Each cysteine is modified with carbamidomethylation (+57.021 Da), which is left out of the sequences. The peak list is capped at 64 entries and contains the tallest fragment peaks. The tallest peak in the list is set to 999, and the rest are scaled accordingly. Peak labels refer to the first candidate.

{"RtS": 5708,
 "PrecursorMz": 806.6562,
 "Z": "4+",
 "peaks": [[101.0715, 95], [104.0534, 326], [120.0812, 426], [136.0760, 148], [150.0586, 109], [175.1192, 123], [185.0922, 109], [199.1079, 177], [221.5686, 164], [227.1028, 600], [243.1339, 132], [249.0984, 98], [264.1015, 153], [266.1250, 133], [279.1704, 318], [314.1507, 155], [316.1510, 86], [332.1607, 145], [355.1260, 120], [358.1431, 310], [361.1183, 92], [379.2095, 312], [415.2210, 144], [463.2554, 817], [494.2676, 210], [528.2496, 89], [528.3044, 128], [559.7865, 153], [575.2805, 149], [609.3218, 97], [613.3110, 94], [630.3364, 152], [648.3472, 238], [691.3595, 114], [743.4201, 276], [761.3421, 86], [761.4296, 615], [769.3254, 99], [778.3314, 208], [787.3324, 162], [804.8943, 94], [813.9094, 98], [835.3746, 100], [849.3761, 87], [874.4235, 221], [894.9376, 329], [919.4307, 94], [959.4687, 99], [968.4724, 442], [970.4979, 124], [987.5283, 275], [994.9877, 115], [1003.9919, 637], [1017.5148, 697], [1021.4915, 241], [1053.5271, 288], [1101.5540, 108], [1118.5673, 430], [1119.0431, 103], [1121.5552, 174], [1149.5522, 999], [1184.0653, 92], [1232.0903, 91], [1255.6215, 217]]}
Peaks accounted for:
y1 +R	175.1192
y6	691.3595
y9 +PTQ	1017.5148
y11 +HT	1255.6215
y15^2	894.9376
y16^2 +F	968.4724
y17^2 +A	1003.9919
y19^2 +MV	1119.0431
y21^2 +PE	1232.0903
b2 +QH	266.1250
b3 +L	379.2095
b6 +PAT	648.3472
b7 +L	761.4296
b9 +PE	987.5283
b9^2	494.2676
b10 +M	1118.5673
b10^2	559.7865
b11^2 +V	609.3218
b18^2	1053.5271
y14-NH3^2	804.8943
y16-H2O^2	959.4687
y17-H2O^2	994.9877
b2-NH3	249.0984
b6-H2O	630.3364
b7-H2O	743.4201
b9-NH3	970.4979
a1	101.0715
TP internal	199.1079
PE internal	227.1028
EL internal	243.1339
PEM internal	358.1431
PEMVA internal	528.2496
immonium M	104.0534
immonium F	120.0812
immonium Y	136.0760
Potential peptides:
- QHLPATLPEMVAFYQELHTPTQGQTMVR, probability 0.99
Formula: C143H223N39O42S2; Calculated mass: 3222.5954 Da; Precursor mass error: +0.1 ppm; Intensity explained: 61%; Bond coverage: 14 of 27; Protein match: UNC5C-like protein (UNC5CL, Q8IV45)

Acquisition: Species of origin: Homo sapiens. The study tests whether extracting human tissue proteins with Triton X-100/TBS buffer, enriching low-abundance proteins with ProteoMiner and fractionating peptides helps find 'missing proteins' not yet confirmed by mass spectrometry. Bladder, colon, kidney and liver tissues were each analysed as many peptide fractions. Candidates were then checked by PRM. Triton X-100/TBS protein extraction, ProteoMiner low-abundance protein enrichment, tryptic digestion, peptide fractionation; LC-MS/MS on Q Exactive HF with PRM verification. Sample conditions: material: kidney tissue; method: LC-MS/MS, Q Exactive HF. Proteins were cut into peptides with trypsin. Ions fragmented via HCD.